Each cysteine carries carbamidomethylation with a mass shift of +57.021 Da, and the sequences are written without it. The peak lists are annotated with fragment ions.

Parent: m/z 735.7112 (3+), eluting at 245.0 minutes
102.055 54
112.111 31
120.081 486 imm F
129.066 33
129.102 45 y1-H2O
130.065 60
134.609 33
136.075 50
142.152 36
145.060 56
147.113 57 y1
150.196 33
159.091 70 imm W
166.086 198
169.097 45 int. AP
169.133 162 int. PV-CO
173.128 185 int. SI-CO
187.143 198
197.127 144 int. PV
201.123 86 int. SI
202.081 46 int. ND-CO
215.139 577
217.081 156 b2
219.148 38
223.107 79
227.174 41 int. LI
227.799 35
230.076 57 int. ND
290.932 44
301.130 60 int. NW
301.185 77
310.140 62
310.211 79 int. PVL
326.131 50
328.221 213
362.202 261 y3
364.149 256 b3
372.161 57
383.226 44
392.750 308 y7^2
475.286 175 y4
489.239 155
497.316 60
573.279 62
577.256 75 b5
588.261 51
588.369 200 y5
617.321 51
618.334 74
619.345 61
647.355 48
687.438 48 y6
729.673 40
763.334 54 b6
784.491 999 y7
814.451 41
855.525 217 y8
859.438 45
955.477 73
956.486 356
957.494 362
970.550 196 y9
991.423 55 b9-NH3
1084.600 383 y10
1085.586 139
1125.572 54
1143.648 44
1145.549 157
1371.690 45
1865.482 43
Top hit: TDFVNWASSINDAPVLISQK [confident, 99%]
Chemical formula: C99H153N25O32 | Theoretical neutral mass: 2204.1113 Da | Protein match: Complement component C9 (C9, P02748) | Protein's organism: Homo sapiens

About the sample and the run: Sample source (organism): Homo sapiens. Sample details: fraction: 04. The peptide ions were fragmented by HCD.